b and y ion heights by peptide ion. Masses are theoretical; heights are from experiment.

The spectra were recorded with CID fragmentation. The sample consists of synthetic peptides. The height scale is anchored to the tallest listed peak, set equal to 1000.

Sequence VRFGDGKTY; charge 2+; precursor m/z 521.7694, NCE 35
-----
182.081 <70> y1
230.637 <20> b4 2+
256.177 <50> b2
283.129 <260> y2
380.709 <100> b7 2+
403.245 <20> b3
411.224 <40> y3
431.233 <580> b8 2+
460.267 <30> b4
468.245 <200> y4
472.235 <170> y8 2+
575.294 <460> b5
583.272 <10> y5
632.315 <130> b6
640.294 <20> y6
760.410 <1000> b7
787.362 <40> y7
861.458 <20> b8
943.463 <20> y8
-----

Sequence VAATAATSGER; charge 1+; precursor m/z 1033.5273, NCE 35
-----
304.162 <30> y2
343.198 <70> b4
361.183 <280> y3
414.235 <450> b5
448.215 <620> y4
485.272 <300> b6
549.263 <660> y5
586.320 <330> b7
620.300 <730> y6
673.352 <230> b8
691.337 <970> y7
730.373 <190> b9
792.385 <500> y8
859.416 <360> b10
863.422 <1000> y9
934.459 <260> y10
-----

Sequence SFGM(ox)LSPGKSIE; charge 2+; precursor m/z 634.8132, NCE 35
-----
235.108 <58> b2
261.145 <101> y2
292.129 <58> b3
348.177 <72> y3
439.165 <145> b4
461.229 <58> b9 2+
476.271 <116> y4
489.252 <101> y9 2+
504.745 <261> b10 2+
517.763 <87> y10 2+
533.293 <101> y5
552.249 <971> b5
561.287 <1000> b11 2+
591.297 <72> y11 2+
639.281 <72> b6
717.378 <928> y7
736.333 <58> b7
793.355 <43> b8
830.462 <275> y8
921.450 <333> b9
977.497 <43> y9
1008.482 <449> b10
1034.519 <203> y10
1121.566 <420> b11
-----

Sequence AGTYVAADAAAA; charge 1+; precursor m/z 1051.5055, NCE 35
-----
492.245 <20> b5
560.267 <20> y7
563.282 <30> b6
634.320 <70> b7
659.336 <20> y8
749.346 <120> b8
820.384 <310> b9
891.421 <700> b10
962.458 <1000> b11
-----

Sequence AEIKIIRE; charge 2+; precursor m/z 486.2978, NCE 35
-----
201.087 <150> b2
304.162 <50> y2
314.171 <50> b3
329.716 <90> y5 2+
386.258 <1000> y6 2+
412.771 <180> b7 2+
417.246 <230> y3
442.266 <140> b4
450.779 <40> y7 2+
530.330 <580> y4
555.350 <60> b5
658.425 <320> y5
668.434 <30> b6
771.509 <120> y6
-----

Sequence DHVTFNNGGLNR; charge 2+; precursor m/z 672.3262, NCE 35
-----
253.093 <360> b2
289.162 <30> y2
315.670 <10> y6 2+
352.162 <370> b3
402.246 <20> y3
443.196 <10> b8 2+
453.209 <110> b4
459.267 <30> y4
471.707 <20> b9 2+
496.749 <40> y9 2+
516.289 <100> y5
528.249 <20> b10 2+
585.270 <50> b11 2+
600.278 <80> b5
614.813 <440> y11 2+
630.332 <270> y6
714.321 <100> b6
744.375 <270> y7
828.363 <50> b7
885.385 <30> b8
891.443 <320> y8
942.406 <30> b9
992.491 <1000> y9
1055.490 <30> b10
1091.559 <400> y10
1169.533 <20> b11
-----

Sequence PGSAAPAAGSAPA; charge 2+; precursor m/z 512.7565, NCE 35
-----
187.108 <480> y2
242.114 <40> b3
258.145 <50> y3
313.151 <120> b4
345.177 <60> y4
384.188 <790> b5
402.198 <360> y5
473.235 <110> y6
481.241 <80> b6
544.273 <30> y7
552.278 <90> b7
623.315 <510> b8
641.325 <780> y8
680.336 <50> b9
712.362 <70> y9
767.368 <100> b10
783.400 <10> y10
838.405 <1000> b11
-----